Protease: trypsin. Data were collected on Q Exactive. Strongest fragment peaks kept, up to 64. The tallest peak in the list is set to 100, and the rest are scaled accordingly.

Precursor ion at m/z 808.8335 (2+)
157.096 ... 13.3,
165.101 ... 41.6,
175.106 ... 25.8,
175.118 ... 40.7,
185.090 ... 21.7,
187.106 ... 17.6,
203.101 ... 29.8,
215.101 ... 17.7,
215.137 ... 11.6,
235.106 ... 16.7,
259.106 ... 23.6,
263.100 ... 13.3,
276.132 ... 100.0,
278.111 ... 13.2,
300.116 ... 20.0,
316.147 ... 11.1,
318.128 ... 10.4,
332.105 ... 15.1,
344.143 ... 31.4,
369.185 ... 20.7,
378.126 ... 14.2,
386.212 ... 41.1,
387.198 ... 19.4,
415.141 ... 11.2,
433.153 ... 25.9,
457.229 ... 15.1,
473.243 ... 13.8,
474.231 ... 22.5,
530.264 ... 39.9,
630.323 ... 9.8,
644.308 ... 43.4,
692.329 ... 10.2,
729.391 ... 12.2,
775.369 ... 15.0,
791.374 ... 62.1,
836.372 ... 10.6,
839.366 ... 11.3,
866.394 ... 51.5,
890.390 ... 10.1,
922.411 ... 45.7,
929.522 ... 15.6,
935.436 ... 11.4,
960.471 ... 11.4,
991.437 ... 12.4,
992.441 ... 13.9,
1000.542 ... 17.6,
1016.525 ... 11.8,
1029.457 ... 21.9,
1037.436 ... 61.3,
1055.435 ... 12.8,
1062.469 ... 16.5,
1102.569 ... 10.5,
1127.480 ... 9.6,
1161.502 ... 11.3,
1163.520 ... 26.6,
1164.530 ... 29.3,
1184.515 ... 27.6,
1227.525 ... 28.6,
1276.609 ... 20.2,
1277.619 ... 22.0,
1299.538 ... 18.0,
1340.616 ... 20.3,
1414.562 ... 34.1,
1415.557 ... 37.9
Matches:
1. TTDDFDMFNGSPNR (secure, 99%)
Chemical formula: C67H97N19O26S | Theoretical neutral mass: 1615.6573 Da | Precursor mass error: -3.0 ppm | Cleavages seen: 11 of 13 | Measured neutral mass: 1615.652 Da
Interpreted peaks:
157.096 ... 13.3 ?,
165.101 ... 41.6 ?,
175.106 ... 25.8 a2,
175.118 ... 40.7 y1,
185.090 ... 21.7 b2-H2O,
187.106 ... 17.6 ?,
203.101 ... 29.8 b2,
215.101 ... 17.7 ?,
215.137 ... 11.6 ?,
235.106 ... 16.7 int(DF-CO),
259.106 ... 23.6 ?,
263.100 ... 13.3 int(DF),
276.132 ... 100.0 ?,
278.111 ... 13.2 ?,
300.116 ... 20.0 b3-H2O,
316.147 ... 11.1 ?,
318.128 ... 10.4 b3,
332.105 ... 15.1 int(TDD),
344.143 ... 31.4 ?,
369.185 ... 20.7 y3-NH3,
378.126 ... 14.2 int(DDF),
386.212 ... 41.1 y3,
387.198 ... 19.4 ?,
415.141 ... 11.2 b4-H2O,
433.153 ... 25.9 b4,
457.229 ... 15.1 ?,
473.243 ... 13.8 y4,
474.231 ... 22.5 ?,
530.264 ... 39.9 y5,
630.323 ... 9.8 ?,
644.308 ... 43.4 y6,
692.329 ... 10.2 ?,
729.391 ... 12.2 ?,
775.369 ... 15.0 ?,
791.374 ... 62.1 y7,
836.372 ... 10.6 ?,
839.366 ... 11.3 ?,
866.394 ... 51.5 ?,
890.390 ... 10.1 ?,
922.411 ... 45.7 y8,
929.522 ... 15.6 ?,
935.436 ... 11.4 ?,
960.471 ... 11.4 ?,
991.437 ... 12.4 ?,
992.441 ... 13.9 ?,
1000.542 ... 17.6 ?,
1016.525 ... 11.8 ?,
1029.457 ... 21.9 ?,
1037.436 ... 61.3 y9,
1055.435 ... 12.8 ?,
1062.469 ... 16.5 ?,
1102.569 ... 10.5 ?,
1127.480 ... 9.6 ?,
1161.502 ... 11.3 ?,
1163.520 ... 26.6 ?,
1164.530 ... 29.3 ?,
1184.515 ... 27.6 y10,
1227.525 ... 28.6 ?,
1276.609 ... 20.2 ?,
1277.619 ... 22.0 ?,
1299.538 ... 18.0 y11,
1340.616 ... 20.3 ?,
1414.562 ... 34.1 y12,
1415.557 ... 37.9 y12 isotope